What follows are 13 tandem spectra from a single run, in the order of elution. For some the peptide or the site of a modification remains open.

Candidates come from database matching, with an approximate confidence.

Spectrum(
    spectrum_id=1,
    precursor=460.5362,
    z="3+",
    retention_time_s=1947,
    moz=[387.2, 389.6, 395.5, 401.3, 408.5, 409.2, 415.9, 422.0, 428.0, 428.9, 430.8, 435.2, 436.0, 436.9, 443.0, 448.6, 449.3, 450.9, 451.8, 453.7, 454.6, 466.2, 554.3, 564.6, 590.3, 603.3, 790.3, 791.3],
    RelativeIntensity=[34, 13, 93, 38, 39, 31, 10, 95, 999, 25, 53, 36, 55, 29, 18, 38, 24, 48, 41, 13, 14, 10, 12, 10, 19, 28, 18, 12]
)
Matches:
- FM(ox)ITGGS(ph)LQDSK (prob. 0.50)
- FM(ox)IT(ph)GGSLQDSK (prob. 0.25)
- FM(ox)ITGGSLQDS(ph)K (prob. 0.15)
Same sequence; the site is what is uncertain.
Marked peaks, assuming the first:
395.5 → b_7++
428.0 → precursor-H3PO4+++

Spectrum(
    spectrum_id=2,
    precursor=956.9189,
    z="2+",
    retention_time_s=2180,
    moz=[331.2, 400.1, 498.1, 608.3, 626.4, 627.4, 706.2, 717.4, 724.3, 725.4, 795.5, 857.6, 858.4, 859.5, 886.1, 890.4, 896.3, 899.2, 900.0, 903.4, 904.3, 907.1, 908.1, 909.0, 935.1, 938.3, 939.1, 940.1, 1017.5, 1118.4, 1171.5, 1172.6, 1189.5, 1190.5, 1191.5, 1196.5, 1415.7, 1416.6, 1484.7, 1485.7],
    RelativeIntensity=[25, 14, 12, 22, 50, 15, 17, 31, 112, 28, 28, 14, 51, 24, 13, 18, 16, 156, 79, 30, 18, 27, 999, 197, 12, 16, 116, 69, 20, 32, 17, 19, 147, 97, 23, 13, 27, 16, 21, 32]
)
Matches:
- SREQSESVNTAPES(ph)PSK (prob. 0.95)
- SREQSESVNTAPESPS(ph)K (prob. 0.05)
Same sequence; the site is what is uncertain.
Marked peaks, assuming the first:
331.2 → y_3+
498.1 → y_4+
626.4 → y_6-H3PO4+
717.4 → b_6+
724.3 → y_6+
725.4 → y_6+ M+1
795.5 → y_7+
903.4 → b_8+
904.3 → b_8+ M+1
908.1 → precursor-H3PO4++
1017.5 → b_9+
1118.4 → b_10+
1189.5 → b_11+
1190.5 → b_11+ M+1
1415.7 → b_13+
1416.6 → b_13+ M+1
1484.7 → b_14-H3PO4+

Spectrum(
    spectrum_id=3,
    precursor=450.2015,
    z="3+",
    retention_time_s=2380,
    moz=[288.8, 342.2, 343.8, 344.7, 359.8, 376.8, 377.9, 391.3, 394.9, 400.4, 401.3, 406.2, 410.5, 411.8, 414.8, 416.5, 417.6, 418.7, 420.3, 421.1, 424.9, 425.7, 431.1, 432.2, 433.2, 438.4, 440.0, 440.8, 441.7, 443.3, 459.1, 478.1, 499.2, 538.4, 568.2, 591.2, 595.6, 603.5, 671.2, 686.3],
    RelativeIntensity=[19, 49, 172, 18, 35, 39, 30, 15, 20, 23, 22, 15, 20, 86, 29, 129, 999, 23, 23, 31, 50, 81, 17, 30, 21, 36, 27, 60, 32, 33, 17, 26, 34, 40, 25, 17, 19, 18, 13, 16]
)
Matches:
- ASDPQS(ph)PPQVSR (prob. 0.90)
Marked peaks:
342.2 → y_6++
376.8 → y_7-H3PO4++
416.5 → y_7-H2O++
417.6 → precursor-H3PO4+++
425.7 → y_7++
440.8 → y_8-H3PO4++
499.2 → b_5+
538.4 → y_9++

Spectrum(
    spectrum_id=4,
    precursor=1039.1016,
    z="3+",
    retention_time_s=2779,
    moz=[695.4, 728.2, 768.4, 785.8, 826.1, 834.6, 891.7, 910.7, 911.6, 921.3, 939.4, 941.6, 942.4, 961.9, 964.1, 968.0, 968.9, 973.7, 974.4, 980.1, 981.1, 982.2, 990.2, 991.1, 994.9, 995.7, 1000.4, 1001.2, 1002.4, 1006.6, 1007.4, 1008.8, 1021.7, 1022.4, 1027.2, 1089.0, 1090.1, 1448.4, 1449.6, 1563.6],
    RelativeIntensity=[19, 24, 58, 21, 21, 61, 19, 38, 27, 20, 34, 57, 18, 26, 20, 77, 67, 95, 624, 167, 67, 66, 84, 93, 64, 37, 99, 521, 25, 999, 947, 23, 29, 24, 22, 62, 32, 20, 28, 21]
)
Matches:
- WT(ph)EGGGHSREGVDDQESLRPSNQQAS(ph)K (prob. 0.25)
- WTEGGGHS(ph)REGVDDQESLRPSNQQAS(ph)K (prob. 0.25)
- WT(ph)EGGGHSREGVDDQESLRPS(ph)NQQASK (prob. 0.20)
- WTEGGGHS(ph)REGVDDQESLRPS(ph)NQQASK (prob. 0.15)
Same sequence; the site is what is uncertain.
Marked peaks, assuming the first:
834.6 → y_14++
939.4 → y_8+
941.6 → y_16++
961.9 → b_18-H3PO4++
1006.6 → precursor-H3PO4+++
1448.4 → b_13+
1563.6 → b_14+

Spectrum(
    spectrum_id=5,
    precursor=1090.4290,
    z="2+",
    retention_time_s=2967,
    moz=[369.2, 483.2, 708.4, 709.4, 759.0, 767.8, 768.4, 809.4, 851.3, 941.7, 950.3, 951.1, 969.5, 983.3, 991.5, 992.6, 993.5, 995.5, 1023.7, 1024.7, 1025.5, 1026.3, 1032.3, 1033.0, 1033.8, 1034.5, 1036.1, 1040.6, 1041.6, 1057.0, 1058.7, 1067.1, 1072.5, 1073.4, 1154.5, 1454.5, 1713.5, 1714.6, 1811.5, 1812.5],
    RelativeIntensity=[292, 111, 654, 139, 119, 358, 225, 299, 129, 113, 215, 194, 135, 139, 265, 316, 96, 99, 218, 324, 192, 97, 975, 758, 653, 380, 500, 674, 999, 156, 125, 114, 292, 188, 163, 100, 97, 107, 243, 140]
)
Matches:
- (ac)-AS(ph)PTS(ph)PGPEGGAC(cam)TPQNPPR (prob. 0.95)
Marked peaks:
369.2 → y_3+
483.2 → y_4+
708.4 → y_6+
709.4 → y_6+ M+1
759.0 → y_15-H2O++
767.8 → y_15++
809.4 → y_7+
851.3 → y_16++
950.3 → y_18++
969.5 → y_8+
1026.3 → b_9+
1040.6 → y_9+
1041.6 → precursor-H3PO4++
1154.5 → y_11+
1454.5 → b_14-H2O+
1811.5 → b_17+
1812.5 → b_17+ M+1

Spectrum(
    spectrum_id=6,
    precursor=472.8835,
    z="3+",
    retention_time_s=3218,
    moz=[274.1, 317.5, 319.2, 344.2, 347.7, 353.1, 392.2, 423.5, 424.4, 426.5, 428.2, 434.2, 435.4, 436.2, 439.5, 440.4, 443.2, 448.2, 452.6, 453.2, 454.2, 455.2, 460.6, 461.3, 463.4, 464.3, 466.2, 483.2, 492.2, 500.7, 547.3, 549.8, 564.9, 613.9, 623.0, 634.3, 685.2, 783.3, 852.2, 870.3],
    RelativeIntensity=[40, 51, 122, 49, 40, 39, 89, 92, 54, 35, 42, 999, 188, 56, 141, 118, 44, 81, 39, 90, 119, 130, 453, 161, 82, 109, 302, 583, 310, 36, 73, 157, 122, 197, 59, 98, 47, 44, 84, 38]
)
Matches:
- TAS(ph)LTSAASIDGSR (prob. 0.50)
- T(ph)ASLTSAASIDGSR (prob. 0.30)
- TASLTS(ph)AASIDGSR (prob. 0.10)
- TASLT(ph)SAASIDGSR (prob. 0.05)
Same sequence; the site is what is uncertain.
Marked peaks, assuming the first:
274.1 → y_5++
319.2 → y_3+
344.2 → y_7-H2O++
347.7 → b_7-H2O++
353.1 → y_7++
392.2 → b_8++
434.2 → y_4+
443.2 → b_10-H3PO4++
453.2 → b_4+
492.2 → b_10++
500.7 → b_11-H3PO4++
547.3 → y_5+
549.8 → b_11++
613.9 → y_12-H2O++
623.0 → y_12++
634.3 → y_6+
783.3 → b_8+
870.3 → b_9+

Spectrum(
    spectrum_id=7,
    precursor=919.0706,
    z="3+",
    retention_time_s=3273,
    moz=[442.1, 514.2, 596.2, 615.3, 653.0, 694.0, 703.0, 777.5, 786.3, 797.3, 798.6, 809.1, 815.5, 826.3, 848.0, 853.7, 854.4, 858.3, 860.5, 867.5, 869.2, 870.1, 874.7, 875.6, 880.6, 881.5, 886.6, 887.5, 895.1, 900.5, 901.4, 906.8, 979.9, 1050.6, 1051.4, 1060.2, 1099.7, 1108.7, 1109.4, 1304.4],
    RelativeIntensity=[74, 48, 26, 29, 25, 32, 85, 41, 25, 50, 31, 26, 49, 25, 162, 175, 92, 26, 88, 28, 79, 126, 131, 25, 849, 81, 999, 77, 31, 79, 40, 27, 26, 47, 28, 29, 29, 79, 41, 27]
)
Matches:
- RSES(ph)PTADSDASS(ph)LHEQPQQIAIK (prob. 0.35)
- RSES(ph)PTADSDAS(ph)SLHEQPQQIAIK (prob. 0.30)
- RS(ph)ESPTADSDASS(ph)LHEQPQQIAIK (prob. 0.10)
- RS(ph)ESPTADSDAS(ph)SLHEQPQQIAIK (prob. 0.05)
Same sequence; the site is what is uncertain.
Marked peaks, assuming the first:
442.1 → b_4-H3PO4+
653.0 → y_11++
797.3 → y_7+
815.5 → y_14++
826.3 → b_8-H3PO4+
886.6 → precursor-H3PO4+++
1108.7 → y_20++

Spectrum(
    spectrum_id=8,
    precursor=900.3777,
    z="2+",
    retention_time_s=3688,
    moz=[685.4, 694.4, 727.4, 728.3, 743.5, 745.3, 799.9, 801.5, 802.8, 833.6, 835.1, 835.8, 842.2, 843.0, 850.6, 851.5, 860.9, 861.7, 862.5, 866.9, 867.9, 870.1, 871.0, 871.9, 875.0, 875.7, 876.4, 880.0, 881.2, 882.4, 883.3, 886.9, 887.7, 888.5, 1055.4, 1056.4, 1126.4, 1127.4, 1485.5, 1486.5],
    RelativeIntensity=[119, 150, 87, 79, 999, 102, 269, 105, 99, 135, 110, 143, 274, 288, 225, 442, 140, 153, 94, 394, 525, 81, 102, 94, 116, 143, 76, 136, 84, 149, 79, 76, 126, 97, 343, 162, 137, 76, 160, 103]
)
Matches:
- NSLPFDAPDS(ph)SQEGQK (prob. 0.45)
- NSLPFDAPDSS(ph)QEGQK (prob. 0.45)
Same sequence; the site is what is uncertain.
Marked peaks, assuming the first:
694.4 → y_13-H3PO4++ or y_12++
727.4 → b_7-H2O+
743.5 → y_13++
745.3 → b_7+ or y_7-H3PO4+
799.9 → y_14++
842.2 → b_8+
851.5 → precursor-H3PO4++
1055.4 → y_9+
1056.4 → y_9+ M+1
1126.4 → y_10+
1127.4 → y_10+ M+1
1485.5 → y_13+
1486.5 → y_13+ M+1

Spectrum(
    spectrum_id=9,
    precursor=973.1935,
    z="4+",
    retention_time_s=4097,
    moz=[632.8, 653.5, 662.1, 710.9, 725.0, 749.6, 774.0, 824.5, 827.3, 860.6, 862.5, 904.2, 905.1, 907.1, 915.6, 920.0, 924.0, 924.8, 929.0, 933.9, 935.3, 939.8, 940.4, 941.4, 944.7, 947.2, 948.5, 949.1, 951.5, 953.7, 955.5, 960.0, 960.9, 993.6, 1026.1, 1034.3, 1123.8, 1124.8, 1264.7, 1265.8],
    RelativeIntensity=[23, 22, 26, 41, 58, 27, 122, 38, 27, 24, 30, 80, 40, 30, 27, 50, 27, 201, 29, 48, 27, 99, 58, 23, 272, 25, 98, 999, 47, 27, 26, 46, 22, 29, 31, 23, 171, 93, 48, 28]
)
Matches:
- TEDERIT(ph)NHEDGS(ph)PVNEPNETTPLTEPEKLPLK (prob. 0.45)
- T(ph)EDERITNHEDGS(ph)PVNEPNETTPLTEPEKLPLK (prob. 0.30)
Same sequence; the site is what is uncertain.
Marked peaks, assuming the first:
662.1 → b_11-H3PO4++
774.0 → b_13-H3PO4++
824.5 → y_7+
827.3 → b_7-H3PO4+
904.2 → y_16++
929.0 → b_16-H3PO4++
949.1 → precursor-H3PO4++++
953.7 → y_8+
993.6 → b_17-H3PO4++
1123.8 → y_20++

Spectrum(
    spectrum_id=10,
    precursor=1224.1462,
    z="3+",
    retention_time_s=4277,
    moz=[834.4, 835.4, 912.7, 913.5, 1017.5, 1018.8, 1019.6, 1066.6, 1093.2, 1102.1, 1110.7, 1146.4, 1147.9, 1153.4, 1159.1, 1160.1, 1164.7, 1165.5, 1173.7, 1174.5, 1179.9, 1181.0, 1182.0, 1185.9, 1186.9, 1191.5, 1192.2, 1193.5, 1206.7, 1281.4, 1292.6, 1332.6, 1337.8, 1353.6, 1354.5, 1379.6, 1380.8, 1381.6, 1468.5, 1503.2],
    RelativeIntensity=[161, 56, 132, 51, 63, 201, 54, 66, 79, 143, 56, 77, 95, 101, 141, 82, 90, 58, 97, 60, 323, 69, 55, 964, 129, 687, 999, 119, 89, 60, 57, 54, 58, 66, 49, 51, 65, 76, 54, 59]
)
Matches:
- GPS(ph)SQEDESGGLEDS(ph)PDRGAC(cam)STPEMPQFESVK (prob. 0.40)
- GPSS(ph)QEDESGGLEDS(ph)PDRGAC(cam)STPEMPQFESVK (prob. 0.40)
- GPSSQEDES(ph)GGLEDS(ph)PDRGAC(cam)STPEMPQFESVK (prob. 0.10)
Same sequence; the site is what is uncertain.
Marked peaks, assuming the first:
834.4 → y_7+
835.4 → y_7+ M+1
912.7 → y_16++
1017.5 → b_20-H3PO4++
1018.8 → y_18++
1066.6 → b_20++
1102.1 → y_19++
1110.7 → y_20-H3PO4++
1146.4 → b_21++
1292.6 → y_11+
1337.8 → y_24++
1379.6 → y_12+
1468.5 → b_14+
1503.2 → y_27++

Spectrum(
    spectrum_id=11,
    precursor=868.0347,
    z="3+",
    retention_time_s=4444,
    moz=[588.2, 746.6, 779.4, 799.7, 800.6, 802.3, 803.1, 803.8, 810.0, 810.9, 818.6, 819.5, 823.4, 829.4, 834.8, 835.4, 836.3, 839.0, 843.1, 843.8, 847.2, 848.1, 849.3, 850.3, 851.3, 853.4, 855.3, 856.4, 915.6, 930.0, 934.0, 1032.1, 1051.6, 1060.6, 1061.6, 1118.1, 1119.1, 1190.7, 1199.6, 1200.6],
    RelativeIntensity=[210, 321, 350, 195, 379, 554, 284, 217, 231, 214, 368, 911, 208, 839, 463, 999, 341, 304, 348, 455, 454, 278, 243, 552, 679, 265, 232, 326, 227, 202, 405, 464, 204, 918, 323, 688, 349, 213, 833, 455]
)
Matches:
- GM(ox)YDGPVFDLTTT(ph)PKGGT(ph)PAGSTR (prob. 0.35)
- GM(ox)YDGPVFDLTTTPKGGT(ph)PAGS(ph)TR (prob. 0.15)
- GM(ox)YDGPVFDLTTTPKGGT(ph)PAGST(ph)R (prob. 0.05)
- GM(ox)YDGPVFDLTT(ph)TPKGGT(ph)PAGSTR (prob. 0.05)
Same sequence; the site is what is uncertain.
Marked peaks, assuming the first:
588.2 → y_6+
746.6 → y_14++
835.4 → precursor-H3PO4+++
855.3 → a_8+
934.0 → y_17++
1032.1 → y_19++
1051.6 → y_20-H2O++
1060.6 → y_20++
1118.1 → y_21++
1190.7 → y_22-H2O++
1199.6 → y_22++

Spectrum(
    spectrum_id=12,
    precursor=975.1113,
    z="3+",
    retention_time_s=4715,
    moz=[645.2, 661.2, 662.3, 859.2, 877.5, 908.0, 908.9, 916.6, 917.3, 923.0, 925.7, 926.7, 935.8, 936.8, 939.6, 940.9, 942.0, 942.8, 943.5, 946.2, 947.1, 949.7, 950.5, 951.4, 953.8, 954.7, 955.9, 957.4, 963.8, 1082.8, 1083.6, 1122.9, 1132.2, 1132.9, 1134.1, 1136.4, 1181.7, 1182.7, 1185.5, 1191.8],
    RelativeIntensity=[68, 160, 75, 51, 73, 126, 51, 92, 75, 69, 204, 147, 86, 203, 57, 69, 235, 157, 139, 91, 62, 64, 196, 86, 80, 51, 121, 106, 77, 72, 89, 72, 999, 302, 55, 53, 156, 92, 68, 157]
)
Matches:
- LADYVVPGC(cam)QTVLS(ph)PTAS(ph)EPDTTLTK (prob. 0.15)
- LADYVVPGC(cam)QTVLS(ph)PTASEPDT(ph)TLTK (prob. 0.10)
- LADYVVPGC(cam)QTVLS(ph)PTASEPDTTLT(ph)K (prob. 0.10)
- LADYVVPGC(cam)QTVLS(ph)PTASEPDTT(ph)LTK (prob. 0.10)
Same sequence; the site is what is uncertain.
Marked peaks, assuming the first:
661.2 → b_6+ or y_6-NH3+
957.4 → b_9-H2O+
1083.6 → y_19++
1132.2 → y_20++ or b_21-H3PO4++
1181.7 → y_21++

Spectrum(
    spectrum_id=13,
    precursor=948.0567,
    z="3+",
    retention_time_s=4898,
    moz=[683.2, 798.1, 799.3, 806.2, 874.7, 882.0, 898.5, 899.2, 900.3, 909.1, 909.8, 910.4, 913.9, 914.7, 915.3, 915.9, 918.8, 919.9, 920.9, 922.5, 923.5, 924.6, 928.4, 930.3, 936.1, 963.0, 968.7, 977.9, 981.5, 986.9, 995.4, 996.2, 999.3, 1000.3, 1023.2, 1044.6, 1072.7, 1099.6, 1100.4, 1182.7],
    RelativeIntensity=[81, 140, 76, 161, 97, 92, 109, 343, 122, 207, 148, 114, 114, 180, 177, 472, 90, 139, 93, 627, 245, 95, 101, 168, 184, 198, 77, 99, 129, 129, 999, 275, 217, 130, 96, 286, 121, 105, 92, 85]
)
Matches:
- TTLYFDEEPELEM(ox)ESLTDS(ph)PEDR (prob. 0.90)
Marked peaks:
683.2 → y_5+
798.1 → y_6+
799.3 → y_6+ M+1
899.2 → y_7+
900.3 → y_7+ M+1
922.5 → y_15++
986.9 → y_16++
999.3 → b_8+
1000.3 → b_8+ M+1
1023.2 → b_17++
1182.7 → y_19++

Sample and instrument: The sample was prepared from Mus musculus. Proteolytic enzyme: trypsin. The spectra come from LTQ Orbitrap Elite, and fragmentation was by CID. Low-resolution MS/MS; allow 0.5 m/z on fragment masses.